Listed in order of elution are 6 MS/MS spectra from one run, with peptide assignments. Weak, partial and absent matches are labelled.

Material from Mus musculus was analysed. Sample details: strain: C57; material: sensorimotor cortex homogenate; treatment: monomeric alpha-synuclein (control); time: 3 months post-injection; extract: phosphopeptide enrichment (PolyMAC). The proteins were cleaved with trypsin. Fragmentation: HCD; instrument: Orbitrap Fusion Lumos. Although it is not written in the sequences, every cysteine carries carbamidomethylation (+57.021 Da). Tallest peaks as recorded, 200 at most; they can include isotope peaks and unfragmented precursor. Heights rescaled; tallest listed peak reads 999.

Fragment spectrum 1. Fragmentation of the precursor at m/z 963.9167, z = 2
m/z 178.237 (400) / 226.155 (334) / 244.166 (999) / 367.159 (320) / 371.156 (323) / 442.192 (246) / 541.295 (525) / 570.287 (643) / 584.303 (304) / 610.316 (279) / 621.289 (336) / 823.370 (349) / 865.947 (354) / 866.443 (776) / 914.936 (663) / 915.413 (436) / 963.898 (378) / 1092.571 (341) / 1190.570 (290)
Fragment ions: 244.166 is y2, 541.295 is y5, 371.156 is b4, 442.192 is b5, 570.287 is b6, 226.155 is y2-H2O, 610.316 is y6-H3PO4, 1092.571 is y11-H3PO4, 914.936 is prec-H3PO4++
Best hit: SPGEAKS[Phospho]PGEAKS[Phospho]PAEPK
Posterior probability: 0.90

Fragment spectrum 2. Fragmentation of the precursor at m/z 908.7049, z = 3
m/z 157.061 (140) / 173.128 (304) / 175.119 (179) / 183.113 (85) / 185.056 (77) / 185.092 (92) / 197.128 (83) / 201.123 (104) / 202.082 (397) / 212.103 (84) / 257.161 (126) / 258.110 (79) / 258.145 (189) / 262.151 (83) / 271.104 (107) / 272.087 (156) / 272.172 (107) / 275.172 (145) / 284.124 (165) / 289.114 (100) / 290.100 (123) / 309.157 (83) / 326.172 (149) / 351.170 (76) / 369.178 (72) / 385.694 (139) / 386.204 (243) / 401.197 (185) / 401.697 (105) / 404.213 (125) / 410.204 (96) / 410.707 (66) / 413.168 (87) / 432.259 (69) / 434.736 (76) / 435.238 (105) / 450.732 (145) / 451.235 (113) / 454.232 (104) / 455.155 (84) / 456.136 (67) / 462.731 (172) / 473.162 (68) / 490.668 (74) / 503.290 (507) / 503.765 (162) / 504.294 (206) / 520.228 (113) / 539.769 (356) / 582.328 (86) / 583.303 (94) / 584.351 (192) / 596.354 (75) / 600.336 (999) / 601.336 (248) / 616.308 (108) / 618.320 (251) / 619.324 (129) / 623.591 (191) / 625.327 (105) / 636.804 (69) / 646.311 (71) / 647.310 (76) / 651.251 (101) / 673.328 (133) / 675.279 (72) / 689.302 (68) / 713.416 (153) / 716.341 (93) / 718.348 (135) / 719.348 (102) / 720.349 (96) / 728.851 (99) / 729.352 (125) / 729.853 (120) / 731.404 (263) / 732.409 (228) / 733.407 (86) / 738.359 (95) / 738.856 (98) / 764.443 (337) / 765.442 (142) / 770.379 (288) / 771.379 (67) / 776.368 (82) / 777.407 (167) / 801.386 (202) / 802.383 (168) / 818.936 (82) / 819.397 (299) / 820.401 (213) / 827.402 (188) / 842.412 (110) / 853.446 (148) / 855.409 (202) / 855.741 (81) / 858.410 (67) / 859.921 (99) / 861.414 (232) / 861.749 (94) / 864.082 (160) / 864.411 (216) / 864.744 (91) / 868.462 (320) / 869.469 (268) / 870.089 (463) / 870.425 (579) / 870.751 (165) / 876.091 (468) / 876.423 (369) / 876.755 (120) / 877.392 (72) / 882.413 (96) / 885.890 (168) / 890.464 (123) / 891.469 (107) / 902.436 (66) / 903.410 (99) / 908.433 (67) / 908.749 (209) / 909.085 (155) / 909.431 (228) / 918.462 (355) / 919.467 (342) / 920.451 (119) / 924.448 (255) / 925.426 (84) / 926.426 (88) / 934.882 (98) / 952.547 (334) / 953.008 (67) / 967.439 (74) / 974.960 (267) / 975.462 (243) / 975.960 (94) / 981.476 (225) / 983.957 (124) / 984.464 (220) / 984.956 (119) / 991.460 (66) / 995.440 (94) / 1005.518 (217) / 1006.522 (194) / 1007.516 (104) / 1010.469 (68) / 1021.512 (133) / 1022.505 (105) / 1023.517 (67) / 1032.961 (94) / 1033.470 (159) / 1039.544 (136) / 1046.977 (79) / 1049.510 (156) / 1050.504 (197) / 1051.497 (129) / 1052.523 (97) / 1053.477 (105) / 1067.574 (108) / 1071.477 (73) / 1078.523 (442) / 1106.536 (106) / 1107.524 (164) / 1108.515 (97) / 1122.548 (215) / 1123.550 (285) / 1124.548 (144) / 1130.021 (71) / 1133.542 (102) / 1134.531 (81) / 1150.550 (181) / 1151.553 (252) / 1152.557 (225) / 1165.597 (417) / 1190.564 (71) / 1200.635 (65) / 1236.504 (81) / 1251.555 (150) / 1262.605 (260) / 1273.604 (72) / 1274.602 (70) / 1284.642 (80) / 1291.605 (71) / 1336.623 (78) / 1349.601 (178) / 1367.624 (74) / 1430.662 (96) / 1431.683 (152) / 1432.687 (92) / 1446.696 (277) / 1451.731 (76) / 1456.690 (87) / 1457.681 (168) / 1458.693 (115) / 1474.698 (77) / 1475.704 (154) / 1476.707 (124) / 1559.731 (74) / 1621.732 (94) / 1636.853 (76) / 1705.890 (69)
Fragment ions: 275.172 is y2, 404.213 is y3, 600.336 is y5, 713.416 is y6, 202.082 is b2, 289.114 is b3, 257.161 is y2-H2O, 258.145 is y2-NH3, 386.204 is y3-H2O, 582.328 is y5-H2O, 583.303 is y5-NH3, 952.547 is y8-H2O, 1262.605 is y10-H2O, 1032.961 is y18-H3PO4++, 185.056 is b2-NH3, 271.104 is b3-H2O, 272.087 is b3-NH3, 473.162 is b5-H2O, 284.124 is internal DAP, 290.100 is internal SSD, 326.172 is internal PVE, 413.168 is internal PGEE, 454.232 is internal PVEQ, 601.336 is y5 M+1, 1033.470 is y18-H3PO4++ M+1
Best hit: SNSSDAPGEESSS[Phospho]ET[Phospho]EKEIPVEQK
Posterior probability: 0.25
Runners-up: SNSSDAPGEESS[Phospho]SET[Phospho]EKEIPVEQK, probability 0.15; SNSSDAPGEESS[Phospho]S[Phospho]ETEKEIPVEQK, probability 0.15; SNSSDAPGEES[Phospho]SSET[Phospho]EKEIPVEQK, probability 0.15

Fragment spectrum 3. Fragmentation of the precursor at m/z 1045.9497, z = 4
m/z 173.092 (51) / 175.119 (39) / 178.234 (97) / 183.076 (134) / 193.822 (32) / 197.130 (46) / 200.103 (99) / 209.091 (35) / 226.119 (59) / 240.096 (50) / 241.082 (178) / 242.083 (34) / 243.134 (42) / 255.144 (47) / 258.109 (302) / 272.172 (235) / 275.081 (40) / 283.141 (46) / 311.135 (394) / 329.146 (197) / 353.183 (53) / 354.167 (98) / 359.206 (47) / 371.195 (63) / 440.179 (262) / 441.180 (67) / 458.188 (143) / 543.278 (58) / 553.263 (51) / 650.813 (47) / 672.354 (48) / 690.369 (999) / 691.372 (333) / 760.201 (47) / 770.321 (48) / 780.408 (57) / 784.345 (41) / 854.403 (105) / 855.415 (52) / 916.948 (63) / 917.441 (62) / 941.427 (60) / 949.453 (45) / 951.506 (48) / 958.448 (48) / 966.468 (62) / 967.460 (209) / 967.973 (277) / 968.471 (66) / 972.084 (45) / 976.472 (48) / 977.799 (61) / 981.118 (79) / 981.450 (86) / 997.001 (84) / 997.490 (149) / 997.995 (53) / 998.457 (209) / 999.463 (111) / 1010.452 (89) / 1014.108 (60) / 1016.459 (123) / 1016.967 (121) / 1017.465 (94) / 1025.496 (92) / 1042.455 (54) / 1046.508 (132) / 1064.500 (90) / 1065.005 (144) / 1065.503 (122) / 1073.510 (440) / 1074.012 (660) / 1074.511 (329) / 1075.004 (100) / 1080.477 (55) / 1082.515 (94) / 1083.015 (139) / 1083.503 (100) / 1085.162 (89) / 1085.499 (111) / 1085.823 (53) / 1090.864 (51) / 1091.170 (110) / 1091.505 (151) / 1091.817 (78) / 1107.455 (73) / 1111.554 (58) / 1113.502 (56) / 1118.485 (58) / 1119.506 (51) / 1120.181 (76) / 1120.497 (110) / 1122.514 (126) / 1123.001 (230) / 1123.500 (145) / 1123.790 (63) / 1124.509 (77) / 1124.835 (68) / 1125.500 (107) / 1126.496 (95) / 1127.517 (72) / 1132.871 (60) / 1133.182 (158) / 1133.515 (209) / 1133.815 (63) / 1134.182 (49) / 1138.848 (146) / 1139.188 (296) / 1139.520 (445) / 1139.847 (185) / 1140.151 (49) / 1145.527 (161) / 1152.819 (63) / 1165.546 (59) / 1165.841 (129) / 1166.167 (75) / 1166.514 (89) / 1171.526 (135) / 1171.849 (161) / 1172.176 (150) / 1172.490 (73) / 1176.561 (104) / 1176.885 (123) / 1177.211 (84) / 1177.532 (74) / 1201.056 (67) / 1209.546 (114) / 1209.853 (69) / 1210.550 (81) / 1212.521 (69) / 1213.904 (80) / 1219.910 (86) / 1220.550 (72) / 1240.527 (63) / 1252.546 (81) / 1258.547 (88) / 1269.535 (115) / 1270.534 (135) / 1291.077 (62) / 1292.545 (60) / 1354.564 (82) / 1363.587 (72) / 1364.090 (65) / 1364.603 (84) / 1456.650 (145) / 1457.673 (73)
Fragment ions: 175.119 is y1, 272.172 is y2, 359.206 is y3, 690.369 is y6, 650.813 is y11++, 553.263 is y14+++, 1016.459 is y18++, 1122.514 is y20++, 329.146 is b3, 458.188 is b4, 255.144 is y2-NH3, 672.354 is y6-H2O, 780.408 is y14-H3PO4++, 916.948 is y17-H3PO4++, 1073.510 is y20-H3PO4++, 1113.502 is y20-H2O++, 1258.547 is y23-NH3++, 183.076 is b2-H2O, 311.135 is b3-H2O, 440.179 is b4-H2O, 173.092 is a2, 353.183 is internal QEL-H2O, 371.195 is internal QEL, 441.180 is b4-H2O M+1, 691.372 is y6 M+1, 1016.967 is y18++ M+1, 1017.465 is y18++ M+2, 1074.012 is y20-H3PO4++ M+1, 1074.511 is y20-H3PO4++ M+2, 1075.004 is y20-H3PO4++ M+3
Best hit: EAQELGS[Phospho]PEDRLQDSSDPDTGSEEEVSSRLS[Phospho]PPHSPR
Posterior probability: 0.45
Runners-up: EAQELGSPEDRLQDS[Phospho]SDPDTGSEEEVSSRLS[Phospho]PPHSPR, probability 0.10; EAQELGS[Phospho]PEDRLQDSSDPDTGSEEEVS[Phospho]SRLSPPHSPR, probability 0.10; EAQELGS[Phospho]PEDRLQDSSDPDTGSEEEVSS[Phospho]RLSPPHSPR, probability 0.10

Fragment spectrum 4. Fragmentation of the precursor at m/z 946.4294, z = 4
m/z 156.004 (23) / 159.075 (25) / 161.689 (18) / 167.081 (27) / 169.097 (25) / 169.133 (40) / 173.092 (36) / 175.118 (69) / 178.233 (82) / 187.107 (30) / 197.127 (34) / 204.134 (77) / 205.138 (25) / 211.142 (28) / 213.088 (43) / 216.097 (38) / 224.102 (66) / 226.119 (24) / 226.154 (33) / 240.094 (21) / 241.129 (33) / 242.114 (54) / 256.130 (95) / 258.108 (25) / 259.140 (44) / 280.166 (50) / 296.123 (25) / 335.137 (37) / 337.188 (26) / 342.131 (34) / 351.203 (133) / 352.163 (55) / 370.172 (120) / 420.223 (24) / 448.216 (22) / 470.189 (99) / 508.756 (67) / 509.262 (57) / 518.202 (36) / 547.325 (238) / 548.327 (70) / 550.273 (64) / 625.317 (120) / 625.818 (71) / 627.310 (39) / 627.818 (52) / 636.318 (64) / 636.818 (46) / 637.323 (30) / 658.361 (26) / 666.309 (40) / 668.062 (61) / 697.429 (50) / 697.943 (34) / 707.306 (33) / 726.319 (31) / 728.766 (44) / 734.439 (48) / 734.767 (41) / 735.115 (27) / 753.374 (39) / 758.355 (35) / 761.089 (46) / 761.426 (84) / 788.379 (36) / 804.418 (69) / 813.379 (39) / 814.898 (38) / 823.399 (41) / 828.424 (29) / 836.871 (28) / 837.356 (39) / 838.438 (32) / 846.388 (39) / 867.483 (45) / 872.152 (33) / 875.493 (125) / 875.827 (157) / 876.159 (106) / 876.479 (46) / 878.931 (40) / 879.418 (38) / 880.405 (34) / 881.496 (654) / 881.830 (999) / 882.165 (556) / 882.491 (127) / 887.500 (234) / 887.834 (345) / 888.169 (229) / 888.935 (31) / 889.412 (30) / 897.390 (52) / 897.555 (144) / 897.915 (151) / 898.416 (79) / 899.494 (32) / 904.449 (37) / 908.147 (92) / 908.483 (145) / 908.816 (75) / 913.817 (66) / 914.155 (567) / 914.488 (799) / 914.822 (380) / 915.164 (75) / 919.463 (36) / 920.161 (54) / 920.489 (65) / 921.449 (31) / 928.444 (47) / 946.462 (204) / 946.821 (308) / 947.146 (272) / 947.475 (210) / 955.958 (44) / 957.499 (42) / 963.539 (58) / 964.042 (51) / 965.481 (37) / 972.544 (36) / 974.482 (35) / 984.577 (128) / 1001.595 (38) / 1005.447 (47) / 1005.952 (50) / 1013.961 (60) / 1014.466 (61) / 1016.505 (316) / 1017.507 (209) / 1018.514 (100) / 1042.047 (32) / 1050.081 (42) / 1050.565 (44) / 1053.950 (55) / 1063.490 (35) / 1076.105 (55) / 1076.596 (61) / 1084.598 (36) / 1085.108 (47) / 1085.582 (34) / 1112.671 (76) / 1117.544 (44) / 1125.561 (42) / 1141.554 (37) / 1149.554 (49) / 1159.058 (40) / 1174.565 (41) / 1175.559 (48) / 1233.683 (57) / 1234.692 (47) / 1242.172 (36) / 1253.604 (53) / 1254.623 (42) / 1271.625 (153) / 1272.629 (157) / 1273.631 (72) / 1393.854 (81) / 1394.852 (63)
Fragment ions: 204.134 is y2, 351.203 is y3, 547.325 is y5, 804.418 is y7, 919.463 is y8, 1016.505 is y9, 508.756 is y9++, 1117.544 is y10, 1174.565 is y11, 1271.625 is y12, 636.318 is y12++, 187.107 is y2-NH3, 658.361 is y6-NH3, 550.273 is y10-H2O++, 1253.604 is y12-H2O, 627.310 is y12-H2O++, 159.075 is a2, 205.138 is y2 M+1, 509.262 is y9++ M+1, 548.327 is y5 M+1, 636.818 is y12++ M+1, 637.323 is y12++ M+2, 1017.507 is y9 M+1, 1018.514 is y9 M+2, 1175.559 is y11 M+1, 1272.629 is y12 M+1, 1273.631 is y12 M+2
Best hit: EGS[Phospho]PLKEESLAREDS[Phospho]PLGSPGSQPGTPDEQPVFGK
Posterior probability: 0.30
Runners-up: EGS[Phospho]PLKEESLAREDSPLGS[Phospho]PGSQPGTPDEQPVFGK, probability 0.15; EGS[Phospho]PLKEES[Phospho]LAREDSPLGSPGSQPGTPDEQPVFGK, probability 0.15; EGSPLKEES[Phospho]LAREDS[Phospho]PLGSPGSQPGTPDEQPVFGK, probability 0.10

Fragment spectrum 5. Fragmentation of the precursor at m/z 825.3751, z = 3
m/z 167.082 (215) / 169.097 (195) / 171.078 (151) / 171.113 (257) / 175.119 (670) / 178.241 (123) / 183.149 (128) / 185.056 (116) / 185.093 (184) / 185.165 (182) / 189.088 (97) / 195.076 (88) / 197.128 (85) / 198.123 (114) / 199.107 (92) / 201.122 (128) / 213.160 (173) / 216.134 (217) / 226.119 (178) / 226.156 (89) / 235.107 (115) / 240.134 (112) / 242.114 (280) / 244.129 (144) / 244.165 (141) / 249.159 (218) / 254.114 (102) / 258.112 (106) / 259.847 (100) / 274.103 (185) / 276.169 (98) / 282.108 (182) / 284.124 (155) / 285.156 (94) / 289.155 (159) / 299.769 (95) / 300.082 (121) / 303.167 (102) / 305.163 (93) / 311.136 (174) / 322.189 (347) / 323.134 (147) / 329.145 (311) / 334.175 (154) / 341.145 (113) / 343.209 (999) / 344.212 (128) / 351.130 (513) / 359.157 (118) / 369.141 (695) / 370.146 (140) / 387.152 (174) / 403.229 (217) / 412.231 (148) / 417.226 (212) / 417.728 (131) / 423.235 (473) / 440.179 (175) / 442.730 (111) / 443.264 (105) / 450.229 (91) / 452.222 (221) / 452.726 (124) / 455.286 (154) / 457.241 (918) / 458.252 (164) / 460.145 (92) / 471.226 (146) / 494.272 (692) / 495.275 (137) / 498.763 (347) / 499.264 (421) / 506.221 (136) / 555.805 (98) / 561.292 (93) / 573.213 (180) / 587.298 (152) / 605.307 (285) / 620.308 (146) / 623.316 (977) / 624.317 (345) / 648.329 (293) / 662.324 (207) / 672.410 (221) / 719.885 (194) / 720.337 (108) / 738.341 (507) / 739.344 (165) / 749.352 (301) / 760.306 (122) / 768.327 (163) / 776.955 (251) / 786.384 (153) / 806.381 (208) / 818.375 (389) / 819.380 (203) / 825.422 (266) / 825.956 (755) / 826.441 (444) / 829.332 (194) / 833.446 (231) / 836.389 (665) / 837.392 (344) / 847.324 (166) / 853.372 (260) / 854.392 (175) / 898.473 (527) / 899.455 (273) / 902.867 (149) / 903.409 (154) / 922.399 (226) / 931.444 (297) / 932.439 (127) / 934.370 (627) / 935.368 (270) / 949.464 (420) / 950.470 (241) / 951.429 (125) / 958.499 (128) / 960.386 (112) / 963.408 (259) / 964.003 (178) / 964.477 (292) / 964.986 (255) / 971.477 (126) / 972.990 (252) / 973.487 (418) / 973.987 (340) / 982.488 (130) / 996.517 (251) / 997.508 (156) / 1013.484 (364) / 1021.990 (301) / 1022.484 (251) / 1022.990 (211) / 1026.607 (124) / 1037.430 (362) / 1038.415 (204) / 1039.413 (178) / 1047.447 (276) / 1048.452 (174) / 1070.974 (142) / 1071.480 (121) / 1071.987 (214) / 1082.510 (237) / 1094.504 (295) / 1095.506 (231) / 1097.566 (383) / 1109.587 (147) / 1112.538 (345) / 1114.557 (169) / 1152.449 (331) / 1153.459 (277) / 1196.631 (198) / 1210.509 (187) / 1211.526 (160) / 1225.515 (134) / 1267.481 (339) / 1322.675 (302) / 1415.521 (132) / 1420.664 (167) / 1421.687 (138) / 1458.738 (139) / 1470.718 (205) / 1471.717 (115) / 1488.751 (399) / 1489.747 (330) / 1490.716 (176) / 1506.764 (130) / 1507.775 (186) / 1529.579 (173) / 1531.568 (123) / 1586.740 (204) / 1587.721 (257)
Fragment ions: 175.119 is y1, 343.209 is y3, 760.306 is y6, 847.324 is y7, 934.370 is y8, 1047.447 is y9, 1210.509 is y10, 1420.664 is y12, 1070.974 is y19++, 171.113 is b2, 334.175 is b3, 412.231 is y4-H3PO4, 499.264 is y5-H3PO4, 662.324 is y6-H3PO4, 749.352 is y7-H3PO4, 829.332 is y7-H2O, 836.389 is y8-H3PO4, 949.464 is y9-H3PO4, 1112.538 is y10-H3PO4, 1322.675 is y12-H3PO4, 1506.764 is y14-H3PO4, 1586.740 is y14-H2O, 1587.721 is y14-NH3, 1021.990 is y19-H3PO4++, 1037.430 is b10-NH3, 344.212 is y3 M+1, 837.392 is y8-H3PO4 M+1, 935.368 is y8 M+1, 950.470 is y9-H3PO4 M+1, 1022.484 is y19-H3PO4++ M+1, 1022.990 is y19-H3PO4++ M+2, 1048.452 is y9 M+1, 1071.480 is y19++ M+1, 1071.987 is y19++ M+2, 1507.775 is y14-H3PO4 M+1
Best hit: GLYPGS[Phospho]SKPSPIYISSYSS[Phospho]PAR
Posterior probability: 0.40
Runners-up: GLYPGSS[Phospho]KPSPIYISSYSS[Phospho]PAR, probability 0.35; GLYPGSSKPS[Phospho]PIYISSYSS[Phospho]PAR, probability 0.15

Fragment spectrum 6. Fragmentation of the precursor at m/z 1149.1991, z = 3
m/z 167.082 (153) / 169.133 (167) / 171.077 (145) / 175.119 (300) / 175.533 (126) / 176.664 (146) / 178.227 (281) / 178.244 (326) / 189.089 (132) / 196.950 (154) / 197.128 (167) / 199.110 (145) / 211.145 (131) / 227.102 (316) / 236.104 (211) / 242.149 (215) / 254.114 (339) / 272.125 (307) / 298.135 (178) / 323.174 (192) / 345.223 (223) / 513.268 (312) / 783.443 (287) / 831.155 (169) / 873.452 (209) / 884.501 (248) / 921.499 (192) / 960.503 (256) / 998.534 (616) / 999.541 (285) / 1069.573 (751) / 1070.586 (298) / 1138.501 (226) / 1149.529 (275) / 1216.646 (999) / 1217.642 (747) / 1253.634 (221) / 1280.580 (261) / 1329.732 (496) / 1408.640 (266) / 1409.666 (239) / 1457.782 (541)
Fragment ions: 175.119 is y1, 345.223 is y3, 783.443 is y7, 884.501 is y8, 998.534 is y9, 1069.573 is y10, 1216.646 is y11, 1329.732 is y12, 1457.782 is y13, 921.499 is y17++, 1409.666 is y26-H3PO4++, 171.077 is internal TS-H2O, 189.089 is internal TS, 242.149 is internal LQ, 254.114 is internal PSS-H2O, 272.125 is internal PSS, 513.268 is internal PSSIQ, 999.541 is y9 M+1, 1070.586 is y10 M+1, 1217.642 is y11 M+1
Best hit: [Acetyl]-MDLKES[Phospho]PSEGS[Phospho]LQPSSIQIFANTSTLHGIR
Posterior probability: 0.40
Runners-up: [Acetyl]-MDLKES[Phospho]PS[Phospho]EGSLQPSSIQIFANTSTLHGIR, probability 0.35; [Acetyl]-MDLKESPS[Phospho]EGS[Phospho]LQPSSIQIFANTSTLHGIR, probability 0.05